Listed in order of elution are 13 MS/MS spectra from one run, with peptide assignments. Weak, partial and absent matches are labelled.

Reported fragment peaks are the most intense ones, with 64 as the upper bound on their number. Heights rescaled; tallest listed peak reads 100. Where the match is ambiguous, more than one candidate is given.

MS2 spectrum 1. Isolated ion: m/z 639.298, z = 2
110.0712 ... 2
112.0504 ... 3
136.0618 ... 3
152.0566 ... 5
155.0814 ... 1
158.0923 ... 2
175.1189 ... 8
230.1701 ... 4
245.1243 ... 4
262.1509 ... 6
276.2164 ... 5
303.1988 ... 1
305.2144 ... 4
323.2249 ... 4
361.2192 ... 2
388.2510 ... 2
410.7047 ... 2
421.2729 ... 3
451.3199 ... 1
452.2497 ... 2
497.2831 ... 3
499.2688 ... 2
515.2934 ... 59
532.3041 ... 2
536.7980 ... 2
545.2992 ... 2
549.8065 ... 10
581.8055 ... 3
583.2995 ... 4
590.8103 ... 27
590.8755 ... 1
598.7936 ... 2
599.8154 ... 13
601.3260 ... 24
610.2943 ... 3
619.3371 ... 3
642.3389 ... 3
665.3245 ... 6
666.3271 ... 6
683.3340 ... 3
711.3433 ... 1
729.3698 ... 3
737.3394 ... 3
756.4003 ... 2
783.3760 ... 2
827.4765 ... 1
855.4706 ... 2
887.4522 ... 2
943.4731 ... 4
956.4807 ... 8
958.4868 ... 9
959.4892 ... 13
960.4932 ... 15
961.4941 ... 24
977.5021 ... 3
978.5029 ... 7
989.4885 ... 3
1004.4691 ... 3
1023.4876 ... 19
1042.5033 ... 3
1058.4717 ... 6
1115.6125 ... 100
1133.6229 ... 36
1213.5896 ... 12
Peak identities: y5 515.2934, y1 175.1189, y2 262.1509, b4-H3PO4 665.3245, tag ion 305.2144, y2-NH3 245.1243, y5-H2O 497.2831, b1 452.2497, b3-CH4SO 532.3041, y1-NH3 158.0923, y3 361.2192
Leading candidate: (tmtpro)-M(ox)SGS(ph)PGVSR 90%; or (tmtpro)-M(ox)S(ph)GSPGVSR 10%
Bonds covered: 5 of 8

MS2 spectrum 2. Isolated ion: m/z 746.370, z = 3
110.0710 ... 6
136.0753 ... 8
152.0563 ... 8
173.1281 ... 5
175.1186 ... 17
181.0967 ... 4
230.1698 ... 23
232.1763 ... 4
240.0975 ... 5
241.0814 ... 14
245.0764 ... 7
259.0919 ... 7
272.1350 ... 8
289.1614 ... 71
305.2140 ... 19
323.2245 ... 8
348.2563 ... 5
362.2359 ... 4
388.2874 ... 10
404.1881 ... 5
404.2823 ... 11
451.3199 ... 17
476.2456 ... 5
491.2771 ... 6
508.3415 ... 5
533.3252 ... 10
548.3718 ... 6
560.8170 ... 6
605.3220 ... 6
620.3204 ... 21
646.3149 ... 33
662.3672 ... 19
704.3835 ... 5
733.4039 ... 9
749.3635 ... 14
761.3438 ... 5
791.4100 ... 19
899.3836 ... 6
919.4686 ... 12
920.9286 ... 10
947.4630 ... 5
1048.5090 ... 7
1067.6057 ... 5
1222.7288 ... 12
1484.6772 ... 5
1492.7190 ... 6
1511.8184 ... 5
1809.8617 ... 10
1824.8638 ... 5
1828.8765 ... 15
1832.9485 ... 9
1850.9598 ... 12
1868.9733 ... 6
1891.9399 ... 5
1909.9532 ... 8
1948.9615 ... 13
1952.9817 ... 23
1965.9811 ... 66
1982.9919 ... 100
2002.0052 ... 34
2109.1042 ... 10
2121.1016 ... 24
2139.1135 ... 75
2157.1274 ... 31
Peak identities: y2 289.1614, y5 646.3149, b3 620.3204, tag ion 305.2140, y1 175.1186, b12-H3PO4 1850.9598, b6 1222.7288, b4 733.4039, y2-NH3 272.1350, b2 491.2771, y6 761.3438, y3 404.1881, b1 362.2359
Leading candidate: (tmtpro)-GEELGK(tmtpro)SS(ph)DLEDNR 60%; or (tmtpro)-GEELGK(tmtpro)S(ph)SDLEDNR 35%

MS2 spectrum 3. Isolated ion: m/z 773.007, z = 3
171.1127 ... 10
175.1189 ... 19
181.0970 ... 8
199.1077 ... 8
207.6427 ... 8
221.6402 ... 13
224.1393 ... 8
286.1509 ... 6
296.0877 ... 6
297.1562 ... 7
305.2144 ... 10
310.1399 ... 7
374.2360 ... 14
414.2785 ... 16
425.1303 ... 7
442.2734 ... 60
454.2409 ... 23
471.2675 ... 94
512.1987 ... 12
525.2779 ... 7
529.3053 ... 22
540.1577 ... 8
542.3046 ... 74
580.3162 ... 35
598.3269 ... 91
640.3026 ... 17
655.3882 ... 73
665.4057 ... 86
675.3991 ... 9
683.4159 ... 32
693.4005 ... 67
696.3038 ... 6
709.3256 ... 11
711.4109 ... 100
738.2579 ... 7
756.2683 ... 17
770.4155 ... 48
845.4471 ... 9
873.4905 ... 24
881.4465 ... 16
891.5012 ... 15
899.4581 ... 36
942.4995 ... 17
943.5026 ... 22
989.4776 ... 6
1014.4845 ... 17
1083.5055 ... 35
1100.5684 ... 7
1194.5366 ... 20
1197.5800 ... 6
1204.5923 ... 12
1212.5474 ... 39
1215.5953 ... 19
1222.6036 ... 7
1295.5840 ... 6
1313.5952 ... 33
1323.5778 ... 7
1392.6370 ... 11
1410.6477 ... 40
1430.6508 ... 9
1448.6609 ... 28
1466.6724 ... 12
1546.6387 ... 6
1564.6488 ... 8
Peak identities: b4-H3PO4 711.4109, y4 471.2675, b3-H3PO4 598.3269, y5 542.3046, y6 655.3882, b1 442.2734, y7 770.4155, y13-H3PO4 1410.6477, y11-H3PO4 1212.5474, y8 899.4581, y10-H3PO4 1083.5055, y12-H3PO4 1313.5952, y4-NH3 454.2409, b2 529.3053, y1 175.1189, y9 1014.4845, y8-H2O 881.4465, a1 414.2785, b1++ 221.6402, internal-PT-CO 171.1127, tag ion 305.2144, internal-PT-H2O 181.0970, internal-PT 199.1077, b11-H3PO4 1564.6488, internal-PAQ 297.1562, y5-NH3 525.2779, b3 696.3038, b6-H2O 989.4776, y2-NH3 286.1509
Leading candidate: (tmtpro)-HSS(ph)LPTES(ph)DEDIAPAQR 95%
Bonds covered: 10 of 16
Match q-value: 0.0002

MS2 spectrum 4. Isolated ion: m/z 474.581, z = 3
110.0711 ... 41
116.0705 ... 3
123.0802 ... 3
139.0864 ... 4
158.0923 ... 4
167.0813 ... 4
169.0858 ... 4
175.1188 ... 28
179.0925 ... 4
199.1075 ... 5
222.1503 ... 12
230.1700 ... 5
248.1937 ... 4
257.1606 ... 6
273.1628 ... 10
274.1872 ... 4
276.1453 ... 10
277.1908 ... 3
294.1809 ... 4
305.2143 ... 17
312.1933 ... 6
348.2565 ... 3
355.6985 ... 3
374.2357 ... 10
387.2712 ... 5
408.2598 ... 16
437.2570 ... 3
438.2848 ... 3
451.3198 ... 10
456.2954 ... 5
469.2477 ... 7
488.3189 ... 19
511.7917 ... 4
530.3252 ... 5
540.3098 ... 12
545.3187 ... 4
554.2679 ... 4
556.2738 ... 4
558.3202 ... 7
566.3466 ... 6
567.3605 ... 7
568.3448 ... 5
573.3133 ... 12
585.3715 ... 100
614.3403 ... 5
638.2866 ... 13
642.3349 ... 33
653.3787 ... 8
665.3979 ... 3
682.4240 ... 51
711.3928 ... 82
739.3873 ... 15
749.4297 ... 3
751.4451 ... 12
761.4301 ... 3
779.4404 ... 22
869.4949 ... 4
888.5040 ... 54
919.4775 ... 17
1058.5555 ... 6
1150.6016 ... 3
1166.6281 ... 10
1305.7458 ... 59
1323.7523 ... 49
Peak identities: y5 585.3715, y8-H3PO4 888.5040, y6 682.4240, immonium H 110.0711, b3-H3PO4 642.3349, y1 175.1188, y4 488.3189, tag ion 305.2143, a1 408.2598, b4-H3PO4 739.3873, b2 573.3133, y7-H3PO4 751.4451, b6-H3PO4++ 469.2477, y5-H2O 567.3605, internal-PTI 312.1933, y2-NH3 257.1606, y5-NH3 568.3448, y3 387.2712, internal-PT 199.1075, internal-PTI-H2O 294.1809, y1-NH3 158.0923, a2 545.3187, y2 274.1872, y6-NH3 665.3979
Leading candidate: (tmtpro)-MHS(ph)PPTIVR 99%
Bonds covered: 7 of 8
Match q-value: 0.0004

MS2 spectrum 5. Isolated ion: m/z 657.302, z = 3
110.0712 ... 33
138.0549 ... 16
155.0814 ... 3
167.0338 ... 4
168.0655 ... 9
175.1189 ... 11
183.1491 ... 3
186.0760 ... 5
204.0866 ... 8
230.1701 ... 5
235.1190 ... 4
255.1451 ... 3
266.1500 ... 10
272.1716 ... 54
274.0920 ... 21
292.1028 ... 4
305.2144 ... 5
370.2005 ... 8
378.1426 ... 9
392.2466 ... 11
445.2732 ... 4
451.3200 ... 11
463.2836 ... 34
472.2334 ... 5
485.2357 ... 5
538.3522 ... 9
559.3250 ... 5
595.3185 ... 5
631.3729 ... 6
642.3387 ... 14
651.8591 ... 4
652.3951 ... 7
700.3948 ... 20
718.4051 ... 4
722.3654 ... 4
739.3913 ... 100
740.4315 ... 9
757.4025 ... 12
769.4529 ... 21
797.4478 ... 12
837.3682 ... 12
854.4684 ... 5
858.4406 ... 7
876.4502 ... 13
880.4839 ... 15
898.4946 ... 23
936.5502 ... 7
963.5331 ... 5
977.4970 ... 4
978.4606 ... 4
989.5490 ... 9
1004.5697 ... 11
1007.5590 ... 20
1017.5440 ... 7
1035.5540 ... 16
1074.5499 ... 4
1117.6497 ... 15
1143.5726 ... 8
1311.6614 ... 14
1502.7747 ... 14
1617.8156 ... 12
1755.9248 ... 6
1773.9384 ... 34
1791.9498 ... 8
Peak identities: y7-H3PO4 739.3913, y2 272.1716, b2 463.2836, immonium H 110.0712, b7-H3PO4 898.4946, b5-H3PO4 700.3948, b8-H3PO4 1035.5540, y6-H3PO4 642.3387, y8-H3PO4 876.4502, b6-H3PO4 797.4478, y7 837.3682, y1 175.1189, b1 392.2466, y7-H3PO4++ 370.2005, b4 631.3729, tag ion 305.2144, y4-H3PO4 472.2334, b10-H3PO4++ 595.3185, y10-H3PO4 1074.5499, y9-H3PO4 977.4970, internal-HP 235.1190, b7-H2O 978.4606, b2-H2O 445.2732, b11-H3PO4++ 651.8591, internal-PG 155.0814, y2-NH3 255.1451
Leading candidate: (tmtpro)-SAPAS(ph)PTHPGLMS(ph)PR 99%
Bonds covered: 6 of 14

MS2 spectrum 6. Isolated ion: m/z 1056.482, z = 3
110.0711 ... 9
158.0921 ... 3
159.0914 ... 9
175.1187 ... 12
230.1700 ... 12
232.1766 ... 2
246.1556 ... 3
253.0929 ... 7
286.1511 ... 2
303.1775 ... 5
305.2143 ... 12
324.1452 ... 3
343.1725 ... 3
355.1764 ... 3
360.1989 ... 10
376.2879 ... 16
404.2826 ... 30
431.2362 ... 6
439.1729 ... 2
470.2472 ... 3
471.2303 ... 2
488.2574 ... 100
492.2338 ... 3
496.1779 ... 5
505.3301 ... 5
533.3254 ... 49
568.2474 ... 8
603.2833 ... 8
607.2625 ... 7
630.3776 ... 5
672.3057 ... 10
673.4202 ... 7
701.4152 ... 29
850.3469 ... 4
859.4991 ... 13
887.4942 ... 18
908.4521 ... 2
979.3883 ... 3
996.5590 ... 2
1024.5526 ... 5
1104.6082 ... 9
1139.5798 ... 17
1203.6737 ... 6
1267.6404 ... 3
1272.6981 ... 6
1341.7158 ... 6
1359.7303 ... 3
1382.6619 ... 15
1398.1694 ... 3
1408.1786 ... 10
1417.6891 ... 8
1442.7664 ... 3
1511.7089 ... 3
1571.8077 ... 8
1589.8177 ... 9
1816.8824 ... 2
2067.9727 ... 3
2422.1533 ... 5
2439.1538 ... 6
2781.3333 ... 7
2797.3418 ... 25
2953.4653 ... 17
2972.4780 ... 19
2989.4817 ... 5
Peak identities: y6 488.2574, b2 533.3254, b1 404.2826, b4 701.4152, b5 887.4942, b7 1139.5798, a1 376.2879, b9 1382.6619, a5 859.4991, tag ion 305.2143, y1 175.1187, y8-H3PO4 672.3057, y4 360.1989, immonium W 159.0914, immonium H 110.0711, y9-H3PO4 1104.6082, y7 603.2833, a4 673.4202, internal-PAWHD 607.2625, internal-HD 253.0929, y10-H3PO4 1203.6737, y5 431.2362, b3 630.3776, a2 505.3301, y3 303.1775, b6 1024.5526, internal-HDQD 496.1779, internal-PAW 355.1764, y4-NH3 343.1725, b8 1267.6404, b10 1511.7089, internal-WH 324.1452, y2 246.1556, internal-PAWH 492.2338, y1-NH3 158.0921, a6 996.5590, y3-NH3 286.1511, internal-WHD 439.1729, y6-NH3 471.2303
Leading candidate: (tmtpro)-VEPAWHDQDETSS(ph)VK(tmtpro)S(ph)DGAGGAR 45%; or (tmtpro)-VEPAWHDQDETS(ph)SVK(tmtpro)S(ph)DGAGGAR 30%; or (tmtpro)-VEPAWHDQDET(ph)SSVK(tmtpro)S(ph)DGAGGAR 20%

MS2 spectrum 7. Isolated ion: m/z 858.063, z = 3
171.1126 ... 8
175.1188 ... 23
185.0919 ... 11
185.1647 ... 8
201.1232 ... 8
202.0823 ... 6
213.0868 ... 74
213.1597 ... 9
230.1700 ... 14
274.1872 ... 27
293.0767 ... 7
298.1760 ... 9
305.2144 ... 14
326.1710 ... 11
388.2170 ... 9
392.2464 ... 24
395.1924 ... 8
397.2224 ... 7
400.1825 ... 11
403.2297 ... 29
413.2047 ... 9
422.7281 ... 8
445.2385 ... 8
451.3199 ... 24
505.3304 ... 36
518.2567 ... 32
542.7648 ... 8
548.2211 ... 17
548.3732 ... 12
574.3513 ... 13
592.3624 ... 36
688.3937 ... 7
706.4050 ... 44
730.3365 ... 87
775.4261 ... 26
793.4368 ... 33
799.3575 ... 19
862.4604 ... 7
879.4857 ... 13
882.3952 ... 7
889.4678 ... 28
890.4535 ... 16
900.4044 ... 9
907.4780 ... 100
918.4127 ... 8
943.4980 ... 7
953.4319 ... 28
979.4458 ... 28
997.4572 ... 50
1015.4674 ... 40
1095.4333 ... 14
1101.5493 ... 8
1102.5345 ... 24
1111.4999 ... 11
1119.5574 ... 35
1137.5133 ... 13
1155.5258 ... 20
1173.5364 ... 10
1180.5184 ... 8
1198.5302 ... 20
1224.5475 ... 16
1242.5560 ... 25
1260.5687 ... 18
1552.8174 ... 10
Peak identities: b6 907.4780, y6 730.3365, internal-PD 213.0868, y9-H3PO4 997.4572, b4 706.4050, b2 505.3304, b3 592.3624, b8 1119.5574, b5 793.4368, y4 518.2567, y3 403.2297, b6-H2O 889.4678, y2 274.1872, b5-H2O 775.4261, y12-H3PO4 1242.5560, b8-NH3 1102.5345, b1 392.2464, y1 175.1188, y11-H3PO4 1155.5258, y7-H3PO4 799.3575, y9++ 548.2211, b6-NH3 890.4535, y9 1095.4333, tag ion 305.2144, a6 879.4857, b3-H2O 574.3513, internal-PD-CO 185.0919, y7-H3PO4++ 400.1825, internal-PDI 326.1710, y8-H3PO4 900.4044, internal-PDIS 413.2047, internal-LS 201.1232, b8-H2O 1101.5493, b4-H2O 688.3937, internal-SN 202.0823
Leading candidate: (tmtpro)-SLSNSNPDISGTPTS(ph)PDDEVR 95%
Bonds covered: 13 of 20

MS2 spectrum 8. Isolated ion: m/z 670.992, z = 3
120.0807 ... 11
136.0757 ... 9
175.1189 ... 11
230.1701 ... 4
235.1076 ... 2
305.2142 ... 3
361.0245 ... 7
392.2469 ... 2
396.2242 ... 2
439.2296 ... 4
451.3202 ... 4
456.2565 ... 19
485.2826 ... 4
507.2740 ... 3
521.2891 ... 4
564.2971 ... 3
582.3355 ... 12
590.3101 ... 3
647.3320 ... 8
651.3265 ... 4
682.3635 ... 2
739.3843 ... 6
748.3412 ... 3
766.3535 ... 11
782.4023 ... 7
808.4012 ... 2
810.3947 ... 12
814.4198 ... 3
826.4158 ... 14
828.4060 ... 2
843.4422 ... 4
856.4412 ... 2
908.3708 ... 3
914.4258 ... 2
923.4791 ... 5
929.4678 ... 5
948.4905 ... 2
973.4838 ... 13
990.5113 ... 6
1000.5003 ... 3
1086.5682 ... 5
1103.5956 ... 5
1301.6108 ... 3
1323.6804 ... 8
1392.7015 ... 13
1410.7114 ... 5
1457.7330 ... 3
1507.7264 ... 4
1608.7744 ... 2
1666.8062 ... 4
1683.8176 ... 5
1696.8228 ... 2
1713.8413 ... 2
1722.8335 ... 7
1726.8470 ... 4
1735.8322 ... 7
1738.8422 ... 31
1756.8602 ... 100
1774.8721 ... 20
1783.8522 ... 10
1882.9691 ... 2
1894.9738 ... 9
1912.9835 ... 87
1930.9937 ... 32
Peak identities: y4 456.2565, y8-NH3 826.4158, y13-H3PO4 1392.7015, y9-NH3 973.4838, b5-H3PO4 810.3947, immonium F 120.0807, y1 175.1189, immonium Y 136.0757, y12 1323.6804, b4-H3PO4 647.3320, y7-NH3 739.3843, y9 990.5113, y10-NH3 1086.5682, y10 1103.5956, b6-H3PO4 923.4791, y8 843.4422, y14-H3PO4 1507.7264, y4-NH3 439.2296, b2 521.2891, b11-H3PO4 1457.7330, b5 908.3708, b3-H3PO4 590.3101, tag ion 305.2142, y6-NH3 682.3635
Leading candidate: (tmtpro)-TDS(ph)GYLFSGSRPPSR 95%
Bonds covered: 7 of 14
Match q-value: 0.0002

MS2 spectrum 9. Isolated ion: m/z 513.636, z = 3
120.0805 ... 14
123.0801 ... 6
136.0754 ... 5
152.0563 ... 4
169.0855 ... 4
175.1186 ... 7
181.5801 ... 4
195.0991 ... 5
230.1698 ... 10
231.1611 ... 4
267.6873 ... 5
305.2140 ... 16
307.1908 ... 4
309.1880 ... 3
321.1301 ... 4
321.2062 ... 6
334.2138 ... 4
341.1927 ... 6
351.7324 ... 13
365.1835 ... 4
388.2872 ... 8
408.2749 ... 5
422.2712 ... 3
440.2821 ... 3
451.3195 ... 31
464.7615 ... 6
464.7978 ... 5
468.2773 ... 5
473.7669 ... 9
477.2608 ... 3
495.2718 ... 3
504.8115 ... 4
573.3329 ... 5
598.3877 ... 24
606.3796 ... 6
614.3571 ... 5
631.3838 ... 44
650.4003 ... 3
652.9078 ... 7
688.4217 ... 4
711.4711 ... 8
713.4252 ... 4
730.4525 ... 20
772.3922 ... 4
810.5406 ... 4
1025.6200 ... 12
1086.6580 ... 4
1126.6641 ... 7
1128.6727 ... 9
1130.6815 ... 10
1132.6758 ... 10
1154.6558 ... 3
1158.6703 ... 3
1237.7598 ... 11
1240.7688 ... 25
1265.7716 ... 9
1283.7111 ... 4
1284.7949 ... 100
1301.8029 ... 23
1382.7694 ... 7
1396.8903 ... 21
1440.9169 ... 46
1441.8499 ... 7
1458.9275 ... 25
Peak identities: b3-H3PO4 631.3838, y1 451.3195, y2 598.3877, b4-H3PO4 730.4525, tag ion 305.2140, immonium F 120.0805, y3 711.4711, b1++ 231.1611, b3++ 365.1835, y4 810.5406, b5-H3PO4++ 422.2712, y5-H3PO4++ 440.2821
Leading candidate: (tmtpro)-RTS(ph)VLFK(tmtpro) 80%; or (tmtpro)-RT(ph)SVLFK(tmtpro) 15%

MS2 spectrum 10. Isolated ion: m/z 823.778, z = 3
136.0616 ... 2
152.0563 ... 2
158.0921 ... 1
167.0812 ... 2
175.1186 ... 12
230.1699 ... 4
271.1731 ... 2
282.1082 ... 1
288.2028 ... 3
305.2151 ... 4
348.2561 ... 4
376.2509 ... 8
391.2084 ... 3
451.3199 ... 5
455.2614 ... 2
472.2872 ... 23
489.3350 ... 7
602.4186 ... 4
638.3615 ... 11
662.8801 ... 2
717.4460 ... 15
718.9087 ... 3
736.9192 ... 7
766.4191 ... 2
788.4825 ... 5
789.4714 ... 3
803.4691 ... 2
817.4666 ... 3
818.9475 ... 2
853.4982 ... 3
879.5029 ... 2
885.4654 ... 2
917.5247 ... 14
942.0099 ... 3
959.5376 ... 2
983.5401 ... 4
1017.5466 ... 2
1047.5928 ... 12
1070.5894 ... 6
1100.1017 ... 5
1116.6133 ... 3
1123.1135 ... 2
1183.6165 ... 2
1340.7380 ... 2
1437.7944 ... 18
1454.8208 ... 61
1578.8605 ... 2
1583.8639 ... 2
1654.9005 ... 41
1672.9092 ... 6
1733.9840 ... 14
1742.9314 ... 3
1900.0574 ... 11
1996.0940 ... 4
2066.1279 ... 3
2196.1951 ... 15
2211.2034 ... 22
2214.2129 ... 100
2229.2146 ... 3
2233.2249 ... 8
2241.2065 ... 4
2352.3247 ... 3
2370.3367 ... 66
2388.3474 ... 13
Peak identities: y14-H3PO4 1454.8208, y16-H3PO4 1654.9005, y4 472.2872, b4 717.4460, b6 917.5247, b14 1733.9840, y10-H3PO4 1047.5928, y1 175.1186, y6-H3PO4 638.3615, b16-H3PO4 1900.0574, b1 376.2509, b2 489.3350, b5 788.4825, tag ion 305.2151, a1 348.2561, y19-H3PO4 1996.0940, b3 602.4186, y18-H3PO4++ 942.0099, y2 288.2028, b13++ 803.4691, y17-H3PO4++ 885.4654, y4-NH3 455.2614, y2-NH3 271.1731, y15-H3PO4 1583.8639, y7-H3PO4 766.4191, b10++ 662.8801, y8-H3PO4 879.5029, y1-NH3 158.0921
Leading candidate: (tmtpro)-AILDAEPGPRPALQPS(ph)PSIR 99%
Bonds covered: 12 of 19

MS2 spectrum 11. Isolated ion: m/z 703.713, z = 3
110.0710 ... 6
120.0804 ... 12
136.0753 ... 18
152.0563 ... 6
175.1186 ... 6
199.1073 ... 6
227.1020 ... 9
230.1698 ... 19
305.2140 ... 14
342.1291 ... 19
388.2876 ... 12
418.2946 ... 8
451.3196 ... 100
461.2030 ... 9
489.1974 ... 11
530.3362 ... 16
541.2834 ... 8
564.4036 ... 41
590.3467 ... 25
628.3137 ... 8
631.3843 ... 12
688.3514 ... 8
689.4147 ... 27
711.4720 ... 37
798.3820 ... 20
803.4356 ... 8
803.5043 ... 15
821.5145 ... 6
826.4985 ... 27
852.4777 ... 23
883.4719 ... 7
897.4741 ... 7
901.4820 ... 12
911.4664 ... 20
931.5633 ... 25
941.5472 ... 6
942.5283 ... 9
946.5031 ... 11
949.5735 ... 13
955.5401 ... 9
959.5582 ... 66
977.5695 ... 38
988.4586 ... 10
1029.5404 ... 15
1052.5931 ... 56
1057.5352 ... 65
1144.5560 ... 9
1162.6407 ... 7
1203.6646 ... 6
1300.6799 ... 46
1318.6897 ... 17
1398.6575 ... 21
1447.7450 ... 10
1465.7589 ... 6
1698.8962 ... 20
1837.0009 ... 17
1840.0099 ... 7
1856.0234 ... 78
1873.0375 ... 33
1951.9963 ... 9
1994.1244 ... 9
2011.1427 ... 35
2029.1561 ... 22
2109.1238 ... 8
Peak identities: y1 451.3196, b6-H3PO4 959.5582, b6 1057.5352, y6 1052.5931, b9-H3PO4 1300.6799, y2 564.4036, y3 711.4720, y4 826.4985, b9 1398.6575, b4-H2O 798.3820, b5-H2O 911.4664, internal-PED 342.1291, b2-H3PO4 530.3362, a6 1029.5404, tag ion 305.2140, b3-H3PO4 631.3843, immonium F 120.0804, internal-PEDF 489.1974, b10-H3PO4 1447.7450, y5 955.5401, internal-PE 227.1020, b2 628.3137, p 2109.1238, y7-H2O 1162.6407, internal-PE-CO 199.1073
Leading candidate: (tmtpro)-RS(ph)TSLQPEDFIK(tmtpro) 95%
Bonds covered: 7 of 11
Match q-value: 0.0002

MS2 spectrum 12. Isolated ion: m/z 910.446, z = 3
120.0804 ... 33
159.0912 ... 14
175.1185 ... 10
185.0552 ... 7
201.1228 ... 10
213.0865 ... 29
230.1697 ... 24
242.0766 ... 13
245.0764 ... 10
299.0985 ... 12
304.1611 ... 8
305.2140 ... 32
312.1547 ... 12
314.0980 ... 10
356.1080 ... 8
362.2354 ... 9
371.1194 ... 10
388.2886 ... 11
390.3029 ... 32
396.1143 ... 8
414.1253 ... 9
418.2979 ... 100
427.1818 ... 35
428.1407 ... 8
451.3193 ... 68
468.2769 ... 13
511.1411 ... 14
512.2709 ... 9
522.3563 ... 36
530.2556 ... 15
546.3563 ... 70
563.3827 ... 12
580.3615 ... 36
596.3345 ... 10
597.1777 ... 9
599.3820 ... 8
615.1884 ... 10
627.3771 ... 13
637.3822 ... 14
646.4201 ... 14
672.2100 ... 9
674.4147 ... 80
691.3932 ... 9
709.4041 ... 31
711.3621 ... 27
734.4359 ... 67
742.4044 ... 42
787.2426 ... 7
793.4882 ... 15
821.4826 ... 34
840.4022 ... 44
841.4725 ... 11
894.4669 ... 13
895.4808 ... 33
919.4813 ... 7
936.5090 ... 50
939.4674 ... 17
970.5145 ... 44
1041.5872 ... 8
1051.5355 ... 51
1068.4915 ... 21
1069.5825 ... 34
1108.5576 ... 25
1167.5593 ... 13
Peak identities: y1 451.3193, y4 734.4359, b7-H3PO4 970.5145, b5-H3PO4 742.4044, y2 522.3563, internal-PDVD 427.1818, b8-H3PO4 1069.5825, tag ion 305.2140, b7 1068.4915, y3 637.3822, y5 894.4669, b4-H3PO4 627.3771, b8 1167.5593, internal-VPD 312.1547, b6-H3PO4 841.4725, b1 362.2354
Leading candidate: (tmtpro)-GPS(ph)VDVEVPDVDLEC(cam)PDAK(tmtpro) 99%
Bonds covered: 8 of 18
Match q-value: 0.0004

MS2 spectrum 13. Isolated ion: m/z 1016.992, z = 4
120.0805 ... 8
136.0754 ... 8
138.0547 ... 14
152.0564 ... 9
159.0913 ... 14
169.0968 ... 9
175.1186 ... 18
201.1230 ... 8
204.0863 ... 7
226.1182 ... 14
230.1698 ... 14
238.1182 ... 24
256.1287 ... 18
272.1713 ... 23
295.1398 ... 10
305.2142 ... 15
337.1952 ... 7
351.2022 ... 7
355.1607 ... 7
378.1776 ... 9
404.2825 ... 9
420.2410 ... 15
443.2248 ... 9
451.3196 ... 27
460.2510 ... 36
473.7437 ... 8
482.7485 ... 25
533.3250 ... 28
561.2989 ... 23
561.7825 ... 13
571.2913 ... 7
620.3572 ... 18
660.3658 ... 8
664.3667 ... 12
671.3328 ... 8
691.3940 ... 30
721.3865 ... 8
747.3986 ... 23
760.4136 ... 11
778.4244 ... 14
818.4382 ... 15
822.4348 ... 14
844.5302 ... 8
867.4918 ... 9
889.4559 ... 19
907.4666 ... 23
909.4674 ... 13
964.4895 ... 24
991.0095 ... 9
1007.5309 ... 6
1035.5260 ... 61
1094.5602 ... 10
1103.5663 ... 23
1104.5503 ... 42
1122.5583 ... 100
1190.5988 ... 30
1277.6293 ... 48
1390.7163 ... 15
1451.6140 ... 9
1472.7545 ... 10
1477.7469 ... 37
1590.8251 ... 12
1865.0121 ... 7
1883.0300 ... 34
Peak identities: b9 1122.5583, b8 1035.5260, y13 1277.6293, b9-H2O 1104.5503, y15 1477.7469, y4 460.2510, y12 1190.5988, b4 691.3940, b2 533.3250, b7 964.4895, internal-ASP-H2O 238.1182, y7 747.3986, b6 907.4666, y5 561.2989, y11 1103.5663, b6-H2O 889.4559, y1 175.1186, internal-ASP 256.1287, b3 620.3572, b1 420.2410, y8 818.4382, y14 1390.7163, tag ion 305.2142, internal-PQ 226.1182, b5 778.4244, y16 1590.8251, b5-H2O 760.4136, b13-H2O 1472.7545, a9 1094.5602, internal-PA 169.0968, y4-NH3 443.2248, internal-IS 201.1230, y6 660.3658, internal-PASLMA 571.2913, a8 1007.5309
Leading candidate: (tmtpro)-DISASEGASPASLMAMGTTS(ph)PQLSLSSSPTASVTPSTR 50%; or (tmtpro)-DISASEGASPAS(ph)LMAMGTTSPQLSLSSSPTASVTPSTR 35%; or (tmtpro)-DISASEGASPASLMAMGTT(ph)SPQLSLSSSPTASVTPSTR 5%; or (tmtpro)-DISASEGASPASLMAMGT(ph)TSPQLSLSSSPTASVTPSTR 5%

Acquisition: Sampled organism(s): Mus musculus. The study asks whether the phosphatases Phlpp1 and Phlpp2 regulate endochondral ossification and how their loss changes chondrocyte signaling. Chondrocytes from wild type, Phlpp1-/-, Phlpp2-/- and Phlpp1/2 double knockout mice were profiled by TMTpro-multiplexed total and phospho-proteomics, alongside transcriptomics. Conditions of this sample: material: chondrocytes; extract: phosphopeptide enriched (Fe-NTA); fraction: 10. Peptides were produced with trypsin as the protease. Instrument used: Orbitrap Fusion Lumos.